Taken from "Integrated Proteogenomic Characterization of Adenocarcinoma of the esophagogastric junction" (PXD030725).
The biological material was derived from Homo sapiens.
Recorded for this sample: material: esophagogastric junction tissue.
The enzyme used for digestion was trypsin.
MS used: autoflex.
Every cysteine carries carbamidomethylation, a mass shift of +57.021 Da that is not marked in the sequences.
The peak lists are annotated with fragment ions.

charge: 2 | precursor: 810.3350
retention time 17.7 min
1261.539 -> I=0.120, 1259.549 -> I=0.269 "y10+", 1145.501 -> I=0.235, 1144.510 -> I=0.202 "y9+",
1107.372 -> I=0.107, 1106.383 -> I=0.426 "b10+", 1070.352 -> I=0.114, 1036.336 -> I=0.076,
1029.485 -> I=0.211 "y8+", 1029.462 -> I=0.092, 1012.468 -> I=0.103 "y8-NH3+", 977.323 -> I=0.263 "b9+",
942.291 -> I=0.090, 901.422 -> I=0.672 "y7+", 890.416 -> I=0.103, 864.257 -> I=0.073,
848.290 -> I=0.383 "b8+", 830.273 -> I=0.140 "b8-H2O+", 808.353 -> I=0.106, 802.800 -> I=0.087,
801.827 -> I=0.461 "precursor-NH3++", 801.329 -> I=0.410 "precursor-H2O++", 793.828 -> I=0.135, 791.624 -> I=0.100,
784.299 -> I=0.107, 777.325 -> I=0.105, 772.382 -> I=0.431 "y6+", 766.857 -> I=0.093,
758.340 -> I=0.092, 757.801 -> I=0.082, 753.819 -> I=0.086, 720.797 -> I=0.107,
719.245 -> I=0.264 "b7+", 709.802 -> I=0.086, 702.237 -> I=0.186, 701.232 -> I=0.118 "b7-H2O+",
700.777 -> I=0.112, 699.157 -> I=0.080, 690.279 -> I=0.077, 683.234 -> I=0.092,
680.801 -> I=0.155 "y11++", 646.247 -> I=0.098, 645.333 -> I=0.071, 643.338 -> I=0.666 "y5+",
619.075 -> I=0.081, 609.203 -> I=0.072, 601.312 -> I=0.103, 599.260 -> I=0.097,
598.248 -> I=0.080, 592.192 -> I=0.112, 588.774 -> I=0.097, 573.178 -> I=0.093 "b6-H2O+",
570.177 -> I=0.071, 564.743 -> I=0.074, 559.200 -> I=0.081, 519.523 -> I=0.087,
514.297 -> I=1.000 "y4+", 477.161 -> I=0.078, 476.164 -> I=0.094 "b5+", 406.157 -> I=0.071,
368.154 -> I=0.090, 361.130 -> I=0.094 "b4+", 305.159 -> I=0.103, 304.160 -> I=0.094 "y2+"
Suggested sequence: DSGTDDQEEEPLER
How sure: very strong
Close rivals: n/a
Modified residues: none | Monoisotopic mass: 1618.6595 Da | Error: -2.5 ppm | Cleavages seen: 9 of 13 | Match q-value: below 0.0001 | Protein's organism: Homo sapiens | Observed mass: 1618.655 Da